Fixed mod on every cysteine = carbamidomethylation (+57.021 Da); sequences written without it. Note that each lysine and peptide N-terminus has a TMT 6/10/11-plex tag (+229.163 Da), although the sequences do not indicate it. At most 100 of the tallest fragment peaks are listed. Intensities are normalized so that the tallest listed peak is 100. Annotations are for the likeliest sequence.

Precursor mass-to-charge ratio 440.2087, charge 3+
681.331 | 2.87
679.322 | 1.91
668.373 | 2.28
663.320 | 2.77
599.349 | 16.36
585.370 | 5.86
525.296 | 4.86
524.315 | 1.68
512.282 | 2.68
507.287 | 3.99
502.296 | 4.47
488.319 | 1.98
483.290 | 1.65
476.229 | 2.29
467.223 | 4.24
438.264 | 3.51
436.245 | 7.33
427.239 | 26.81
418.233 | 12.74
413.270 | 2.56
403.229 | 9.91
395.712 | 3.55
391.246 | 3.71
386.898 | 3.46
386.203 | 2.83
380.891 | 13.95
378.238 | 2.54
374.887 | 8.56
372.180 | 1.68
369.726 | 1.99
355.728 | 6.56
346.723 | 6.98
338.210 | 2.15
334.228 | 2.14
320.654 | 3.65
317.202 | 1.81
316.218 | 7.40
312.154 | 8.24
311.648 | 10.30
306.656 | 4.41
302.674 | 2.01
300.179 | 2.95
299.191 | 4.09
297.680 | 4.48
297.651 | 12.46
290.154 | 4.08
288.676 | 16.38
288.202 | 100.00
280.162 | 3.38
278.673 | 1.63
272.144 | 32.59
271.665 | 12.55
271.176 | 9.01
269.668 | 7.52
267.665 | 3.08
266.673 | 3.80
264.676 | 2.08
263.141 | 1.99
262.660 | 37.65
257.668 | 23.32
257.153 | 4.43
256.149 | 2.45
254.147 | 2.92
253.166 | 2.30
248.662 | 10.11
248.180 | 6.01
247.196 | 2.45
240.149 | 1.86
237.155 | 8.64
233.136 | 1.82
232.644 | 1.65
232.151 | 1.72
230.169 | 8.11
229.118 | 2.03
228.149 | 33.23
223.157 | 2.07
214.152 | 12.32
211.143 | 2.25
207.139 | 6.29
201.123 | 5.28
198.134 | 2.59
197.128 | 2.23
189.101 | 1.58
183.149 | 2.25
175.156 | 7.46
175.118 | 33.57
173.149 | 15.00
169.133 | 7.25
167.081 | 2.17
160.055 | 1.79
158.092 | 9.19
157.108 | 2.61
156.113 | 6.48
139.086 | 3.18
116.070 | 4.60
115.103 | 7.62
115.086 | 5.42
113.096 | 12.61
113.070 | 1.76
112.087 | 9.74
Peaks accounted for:
- 112.09: Imm-R-NH3
- 157.11: y1-H2O
- 158.09: y1-NH3
- 175.12: y1
- 228.15: b2-H3PO4^2+
- 230.17: intact tag
- 271.18: y2-NH3
- 288.20: y2
- 300.18: y5^2+
- 311.65: b3-H3PO4^2+
- 312.15: PVD internal
- 386.20: y3-NH3
- 403.23: y3
- 467.22: b6-H3PO4^2+
- 502.30: y4
- 599.35: y5
- 668.37: y6-H3PO4
Putative peptide: S(ph)RS(ph)PVDLR
Conf.: 99%
Next best: none
Modified residues: phosphorylation on S1 and phosphorylation on S3; Molecular formula: C46[13C]4H90N15[15N]O21P2; Precursor error: -0.3 ppm; Bond coverage: 5 of 7; Protein match: Serine/threonine-protein kinase PRP4 homolog (PRP4K, Q13523); Position in protein: 292-299; Species: Homo sapiens; Measured neutral mass: 1317.604 Da; Order not shown by the fragments: S1-S3

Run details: Species of origin: Homo sapiens. The sample: material: biliary tract cancer cells; strain: KKU-100; time: 15 min; extract: Fe(III)-IMAC phosphopeptide enrichment. The protease used was trypsin. MS instrument: Q Exactive.